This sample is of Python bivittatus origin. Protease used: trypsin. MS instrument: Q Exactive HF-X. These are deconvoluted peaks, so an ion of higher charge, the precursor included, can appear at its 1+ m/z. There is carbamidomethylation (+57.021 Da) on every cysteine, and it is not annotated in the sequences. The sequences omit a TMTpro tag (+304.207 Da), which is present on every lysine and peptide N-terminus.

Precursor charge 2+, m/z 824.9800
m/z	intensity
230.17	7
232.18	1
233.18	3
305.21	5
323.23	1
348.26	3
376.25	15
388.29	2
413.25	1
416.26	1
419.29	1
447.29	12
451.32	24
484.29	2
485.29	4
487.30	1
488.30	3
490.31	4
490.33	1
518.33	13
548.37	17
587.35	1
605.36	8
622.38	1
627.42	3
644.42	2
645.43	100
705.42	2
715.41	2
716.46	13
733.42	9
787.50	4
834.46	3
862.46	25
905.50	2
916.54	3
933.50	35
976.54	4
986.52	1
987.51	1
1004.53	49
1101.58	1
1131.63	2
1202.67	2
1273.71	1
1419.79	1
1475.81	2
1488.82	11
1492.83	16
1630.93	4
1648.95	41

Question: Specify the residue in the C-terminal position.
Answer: Lysine (K).

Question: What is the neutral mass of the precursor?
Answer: M = (m/z − 1.00728) × 2 = 1647.945 Da.

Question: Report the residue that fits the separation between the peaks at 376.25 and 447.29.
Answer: Observed 71.04, residue mass 71.04, matched to alanine (A).

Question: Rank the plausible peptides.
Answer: {"AAASQEAAPPK": "99%"}

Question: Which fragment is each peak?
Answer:
305.21: intact tag
348.26: a1
376.25: b1
419.29: a2
447.29: b2
451.32: y1
490.33: a3
518.33: b3
548.37: y2
587.35: b4-H2O
605.36: b4
627.42: y3-H2O
645.43: y3
705.42: a5
715.41: b5-H2O
716.46: y4
733.42: b5
787.50: y5
834.46: a6
862.46: b6
905.50: a7
916.54: y6
933.50: b7
976.54: a8
986.52: b8-H2O
987.51: b8-NH3
1004.53: b8
1101.58: b9
1131.63: y8
1202.67: y9
1273.71: y10
1648.95: precursor

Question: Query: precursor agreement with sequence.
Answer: From the calculated m/z, 824.9793, an error of +0.8 ppm follows.

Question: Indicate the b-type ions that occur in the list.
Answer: b1, b2, b3, b4, b5, b6, b7, b8 and b9.